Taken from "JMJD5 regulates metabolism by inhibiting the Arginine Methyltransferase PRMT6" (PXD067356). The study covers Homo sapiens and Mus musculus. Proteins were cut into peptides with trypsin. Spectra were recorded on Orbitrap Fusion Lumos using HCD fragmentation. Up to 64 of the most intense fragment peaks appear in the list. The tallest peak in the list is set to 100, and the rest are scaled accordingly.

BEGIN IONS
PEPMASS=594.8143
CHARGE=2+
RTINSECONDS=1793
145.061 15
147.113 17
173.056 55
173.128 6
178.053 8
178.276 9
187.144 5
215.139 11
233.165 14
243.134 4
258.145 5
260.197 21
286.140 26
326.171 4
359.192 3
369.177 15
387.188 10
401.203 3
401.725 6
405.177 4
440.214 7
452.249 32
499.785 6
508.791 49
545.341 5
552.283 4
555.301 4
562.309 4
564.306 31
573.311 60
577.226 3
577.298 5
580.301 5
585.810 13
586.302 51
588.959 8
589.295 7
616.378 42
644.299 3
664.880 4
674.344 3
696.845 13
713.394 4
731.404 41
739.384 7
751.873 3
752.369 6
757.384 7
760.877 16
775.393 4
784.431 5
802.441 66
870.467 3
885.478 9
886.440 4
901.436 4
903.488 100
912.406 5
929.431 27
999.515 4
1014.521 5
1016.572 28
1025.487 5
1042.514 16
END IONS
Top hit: EKEEEQRLK, probability 0.50; KEEEQREIK, probability 0.10
The evidence is split between these peptides.
Measured neutral mass: 1187.614 Da
Identified fragments for the first candidate:
802.441  y6+
586.302  prec-NH3++
929.431  b7+
260.197  y2+
147.113  y1+
1042.514  b8+
369.177  b3-H2O+
585.810  prec-H2O++
387.188  b3+
401.725  y6++
784.431  y6-H2O+
912.406  b7-NH3+
1014.521  a8+
258.145  b2+
1025.487  b8-NH3+
901.436  a7+
359.192  a3+